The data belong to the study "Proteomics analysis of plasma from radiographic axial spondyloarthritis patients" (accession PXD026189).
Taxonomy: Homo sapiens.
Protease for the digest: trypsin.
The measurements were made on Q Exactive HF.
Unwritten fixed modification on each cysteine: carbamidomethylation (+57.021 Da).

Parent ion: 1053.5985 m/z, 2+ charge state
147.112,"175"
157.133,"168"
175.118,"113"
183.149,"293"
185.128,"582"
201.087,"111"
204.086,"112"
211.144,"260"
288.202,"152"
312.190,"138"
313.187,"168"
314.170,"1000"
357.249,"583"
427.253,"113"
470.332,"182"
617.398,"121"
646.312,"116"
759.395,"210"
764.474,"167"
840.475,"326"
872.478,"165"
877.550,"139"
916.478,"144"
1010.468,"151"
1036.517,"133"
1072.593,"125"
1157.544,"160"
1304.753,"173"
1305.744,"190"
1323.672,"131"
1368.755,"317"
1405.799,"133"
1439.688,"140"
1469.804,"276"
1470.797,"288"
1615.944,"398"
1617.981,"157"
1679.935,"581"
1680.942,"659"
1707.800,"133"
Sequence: IAQ(deam)LPLTGSM(ox)SIIFFLPLK
Conf.: high, 99%
Runners-up: -
Formula: C101H164N20O26S; Calculated monoisotopic mass: 2105.1846 Da; Bond coverage: 11 of 18; From protein: Pigment epithelium-derived factor (SERPINF1, P36955); Neutral mass: 2105.182 Da
Assigned peaks:
147.112 → y1+
157.133 → a2+
183.149 → internal-LP-CO
185.128 → b2+
201.087 → internal-AQ(deam)
211.144 → internal-LP
312.190 → internal-PLT
314.170 → b3+
357.249 → y3+
427.253 → b4+
470.332 → y4+
617.398 → y5+
764.474 → y6+
840.475 → y15++
877.550 → y7+
1304.753 → y12-CH4SO+
1368.755 → y12+
1405.799 → y13-CH4SO+
1469.804 → y13+
1470.797 → y13+ iso1
1615.944 → y15-CH4SO+
1679.935 → y15+
1680.942 → y15+ iso1